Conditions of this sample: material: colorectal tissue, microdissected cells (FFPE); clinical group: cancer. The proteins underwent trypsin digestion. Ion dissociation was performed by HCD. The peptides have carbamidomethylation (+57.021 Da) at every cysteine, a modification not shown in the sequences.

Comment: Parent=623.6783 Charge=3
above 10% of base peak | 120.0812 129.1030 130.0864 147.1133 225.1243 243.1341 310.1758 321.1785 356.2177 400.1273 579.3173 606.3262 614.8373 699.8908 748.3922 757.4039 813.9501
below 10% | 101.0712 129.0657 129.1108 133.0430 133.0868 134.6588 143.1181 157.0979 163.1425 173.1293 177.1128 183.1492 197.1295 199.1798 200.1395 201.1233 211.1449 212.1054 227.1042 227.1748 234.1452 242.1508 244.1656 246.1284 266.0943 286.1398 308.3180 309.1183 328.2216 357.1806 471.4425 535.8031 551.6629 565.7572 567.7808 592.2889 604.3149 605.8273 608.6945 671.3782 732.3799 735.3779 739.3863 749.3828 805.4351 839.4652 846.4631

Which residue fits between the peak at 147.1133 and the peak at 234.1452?
Subtraction gives 87.0319, which matches the residue mass of serine (S) (87.0320).

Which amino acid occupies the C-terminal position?
Lysine, K.

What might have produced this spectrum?
[Acetyl]-SLLDGLASSPRAPLQSSK
Certainty: 0.99

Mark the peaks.
101.0712 = imm. Q, 129.1030 = y1-18, 130.0864 = y1-17, 147.1133 = y1, 183.1492 = PL-28 internal, 199.1798 = LL-28 internal, 211.1449 = PL internal, 225.1243 = y4^2, 227.1748 = LL internal, 234.1452 = y2, 242.1508 = LQ internal, 243.1341 = b2, 286.1398 = LDG internal, 321.1785 = y3, 328.2216 = a3, 356.2177 = b3, 357.1806 = DGLA internal, 535.8031 = y10^2, 579.3173 = y11^2, 605.8273 = b12^2, 606.3262 = y12-17^2, 614.8373 = y12^2, 671.3782 = y13^2, 699.8908 = y14^2, 748.3922 = y15-18^2, 757.4039 = y15^2, 805.4351 = y16-17^2, 813.9501 = y16^2

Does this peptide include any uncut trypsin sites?
Yes; the enzyme missed 1, after R11.